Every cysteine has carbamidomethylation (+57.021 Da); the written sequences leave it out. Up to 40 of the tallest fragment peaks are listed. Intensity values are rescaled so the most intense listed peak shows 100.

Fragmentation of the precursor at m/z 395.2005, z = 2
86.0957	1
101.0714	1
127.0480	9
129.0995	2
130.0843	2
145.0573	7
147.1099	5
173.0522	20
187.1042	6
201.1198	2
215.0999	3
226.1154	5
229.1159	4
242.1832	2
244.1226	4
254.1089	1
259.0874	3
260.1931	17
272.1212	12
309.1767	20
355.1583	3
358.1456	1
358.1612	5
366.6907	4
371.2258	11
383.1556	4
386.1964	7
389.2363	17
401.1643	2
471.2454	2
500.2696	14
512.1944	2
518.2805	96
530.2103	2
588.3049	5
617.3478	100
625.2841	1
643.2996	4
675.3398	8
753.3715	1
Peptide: GDVEELK
Confidence: confident
Other contenders: none in contention
Modifications: none
Error: -6.5 ppm
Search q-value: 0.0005
Precursor neutral mass: 788.386 Da
Residues whose order the peaks leave open: none
Fragment ions: 86.0957 is L/I immonium | 130.0843 is y1-NH3 | 145.0573 is a2 | 147.1099 is y1 | 173.0522 is b2 | 215.0999 is int(DV) | 229.1159 is int(VE) | 242.1832 is y2-H2O | 254.1089 is b3-H2O | 260.1931 is y2 | 272.1212 is b3 | 309.1767 is y5 2+ | 358.1612 is int(VEE) | 366.6907 is y6 2+ | 371.2258 is y3-H2O | 383.1556 is b4-H2O | 386.1964 is precursor-H2O 2+ | 389.2363 is y3 | 401.1643 is b4 | 471.2454 is int(VEEL) | 500.2696 is y4-H2O | 512.1944 is b5-H2O | 518.2805 is y4 | 530.2103 is b5 | 617.3478 is y5 | 625.2841 is b6-H2O | 643.2996 is b6

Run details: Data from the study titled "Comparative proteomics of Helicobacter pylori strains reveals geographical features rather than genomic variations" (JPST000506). Experimental condition: organism: Helicobacter pylori. Digestion was done with trypsin.